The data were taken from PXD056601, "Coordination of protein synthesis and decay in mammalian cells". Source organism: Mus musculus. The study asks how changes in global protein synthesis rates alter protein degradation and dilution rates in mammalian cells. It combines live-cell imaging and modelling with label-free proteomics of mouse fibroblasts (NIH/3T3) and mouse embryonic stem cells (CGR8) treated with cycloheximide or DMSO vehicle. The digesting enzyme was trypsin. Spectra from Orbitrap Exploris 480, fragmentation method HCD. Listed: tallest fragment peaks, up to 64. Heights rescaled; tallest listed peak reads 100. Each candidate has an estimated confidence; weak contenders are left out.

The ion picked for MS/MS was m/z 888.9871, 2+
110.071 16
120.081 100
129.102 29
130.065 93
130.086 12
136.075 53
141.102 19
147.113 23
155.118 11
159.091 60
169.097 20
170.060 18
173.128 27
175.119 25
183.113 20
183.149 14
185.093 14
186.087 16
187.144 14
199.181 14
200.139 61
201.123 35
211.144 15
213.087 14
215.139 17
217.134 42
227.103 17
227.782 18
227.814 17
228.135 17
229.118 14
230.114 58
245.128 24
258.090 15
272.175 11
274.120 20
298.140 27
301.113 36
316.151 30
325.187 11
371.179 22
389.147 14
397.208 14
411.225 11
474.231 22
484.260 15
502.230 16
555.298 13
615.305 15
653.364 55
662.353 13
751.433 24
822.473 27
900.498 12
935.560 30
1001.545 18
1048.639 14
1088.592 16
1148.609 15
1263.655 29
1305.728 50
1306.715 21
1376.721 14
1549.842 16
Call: NIPFPC(cam)LLAGGLLTYK
Confidence in the match: 99%
Modified residues: carbamidomethylation on C6
Mass error: -2.7 ppm
Explained intensity: 36%
Bonds covered: 9 of 15
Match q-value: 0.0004
Neutral mass: 1775.960 Da
Specificity: one end was not made by the enzyme
Peak labels: 120.08 (immonium F); 129.10 (y1-H2O); 130.09 (y1-NH3); 136.08 (immonium Y); 147.11 (y1); 186.09 (AGG internal); 200.14 (a2); 228.14 (b2); 325.19 (b3); 411.23 (y3); 484.26 (PC(cam)LL internal); 555.30 (PC(cam)LLA internal); 653.36 (y12++); 751.43 (y7); 822.47 (y8); 935.56 (y9); 1048.64 (y10); 1305.73 (y12); 1549.84 (y14)